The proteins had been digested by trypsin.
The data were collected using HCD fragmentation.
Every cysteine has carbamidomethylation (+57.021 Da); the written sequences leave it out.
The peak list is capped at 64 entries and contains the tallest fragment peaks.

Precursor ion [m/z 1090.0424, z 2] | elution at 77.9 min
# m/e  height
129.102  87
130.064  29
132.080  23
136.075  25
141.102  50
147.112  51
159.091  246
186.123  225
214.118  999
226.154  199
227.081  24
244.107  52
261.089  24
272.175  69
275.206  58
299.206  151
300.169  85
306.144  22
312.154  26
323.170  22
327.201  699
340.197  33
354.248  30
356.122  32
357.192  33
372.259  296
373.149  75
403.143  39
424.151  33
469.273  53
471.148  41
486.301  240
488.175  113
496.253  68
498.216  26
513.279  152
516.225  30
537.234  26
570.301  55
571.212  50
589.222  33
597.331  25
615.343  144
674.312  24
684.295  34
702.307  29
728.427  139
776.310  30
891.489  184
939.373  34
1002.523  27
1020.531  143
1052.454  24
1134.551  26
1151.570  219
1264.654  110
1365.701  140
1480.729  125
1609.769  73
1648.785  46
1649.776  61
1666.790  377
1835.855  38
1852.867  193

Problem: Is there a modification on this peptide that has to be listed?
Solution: Yes, as follows: carbamylation on the N-terminus.

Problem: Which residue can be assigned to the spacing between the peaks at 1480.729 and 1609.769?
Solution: With a residue mass of 129.043, glutamate (E) matches the gap of 129.040.

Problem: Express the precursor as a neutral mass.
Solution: The value is 2178.070 Da, the product of (m/z − 1.00728) and 2.

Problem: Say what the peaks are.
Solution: 147.112 = y1 +K, 275.206 = y2 +K, 372.259 = y3 +P, 486.301 = y4 +N, 615.343 = y5 +E, 728.427 = y6 +L, 891.489 = y7 +Y, 1020.531 = y8 +E, 1151.570 = y9 +M, 1264.654 = y10 +L, 1365.701 = y11 +T, 1480.729 = y12 +D, 1609.769 = y13 +E, 1666.790 = y14 +G, 1852.867 = y15 +W, 214.118 = b2 +(carb)-GI, 327.201 = b3 +I, 513.279 = b4 +W, 570.301 = b5 +G, 129.102 = y1-18, 354.248 = y3-18, 469.273 = y4-17, 597.331 = y5-18, 1002.523 = y8-18, 1134.551 = y9-17, 1648.785 = y14-18, 1649.776 = y14-17, 1835.855 = y15-17, 186.123 = a2, 299.206 = a3, 226.154 = int(PK), 244.107 = int(WG), 261.089 = int(ME), 272.175 = int(IW-28), 300.169 = int(IW), 340.197 = int(NPK), 357.192 = int(IWG), 373.149 = int(WGE), 403.143 = int(GEDT), 424.151 = int(MEY), 488.175 = int(WGED), 537.234 = int(LMEY), 136.075 = immonium Y, 159.091 = immonium W

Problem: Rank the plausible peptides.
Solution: (carb)-GIIWGEDTLMEYLENPKK
Posterior probability: 0.99

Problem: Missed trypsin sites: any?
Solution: 1, on the C-terminal side of K17.

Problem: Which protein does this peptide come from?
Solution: Cytochrome c (CYCS, P99999), residues 57 to 74.